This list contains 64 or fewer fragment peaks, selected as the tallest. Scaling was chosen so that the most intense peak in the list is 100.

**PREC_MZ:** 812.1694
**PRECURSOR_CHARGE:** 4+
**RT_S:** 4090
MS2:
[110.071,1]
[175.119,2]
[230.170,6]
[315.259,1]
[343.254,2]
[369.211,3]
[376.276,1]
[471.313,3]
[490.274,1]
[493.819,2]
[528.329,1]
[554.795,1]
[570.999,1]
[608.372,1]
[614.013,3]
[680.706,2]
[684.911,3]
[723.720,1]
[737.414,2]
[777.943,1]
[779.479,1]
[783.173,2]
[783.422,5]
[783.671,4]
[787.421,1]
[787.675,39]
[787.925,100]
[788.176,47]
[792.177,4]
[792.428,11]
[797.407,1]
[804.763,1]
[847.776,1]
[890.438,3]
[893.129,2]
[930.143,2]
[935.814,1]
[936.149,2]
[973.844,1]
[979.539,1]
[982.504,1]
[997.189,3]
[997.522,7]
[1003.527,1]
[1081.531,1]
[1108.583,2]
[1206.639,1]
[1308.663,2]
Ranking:
1. (tmt)-IQHELEEAEERADIAES(ph)QVNK(tmt)LR (50%)
2. (tmt)-LQHELEEAEERADIAES(ph)QVNK(tmt)LR (50%)
The sequence fits with Ile and with Leu.
Annotated peaks under the best match: 787.925 -> precursor-H3PO4++++ isotope, 788.176 -> precursor-H3PO4++++ 2nd isotope, 787.675 -> precursor-H3PO4++++, 230.170 -> intact tag, 684.911 -> y10-H3PO4++, 890.438 -> b13++, 369.211 -> b4++, 471.313 -> b2, 343.254 -> b1, 493.819 -> y6++, 175.119 -> y1, 737.414 -> b4, 1308.663 -> b9, 1108.583 -> b7, 110.071 -> immonium H, 315.259 -> a1, 979.539 -> b6, 528.329 -> y7-H3PO4++, 777.943 -> y12-H3PO4++, 1081.531 -> b17-H3PO4++, 554.795 -> b7++, 982.504 -> b15++, 490.274 -> b6++, 608.372 -> b3, 797.407 -> b11++

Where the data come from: organism=Mus musculus. The protease used was trypsin. Run on Orbitrap Fusion Lumos.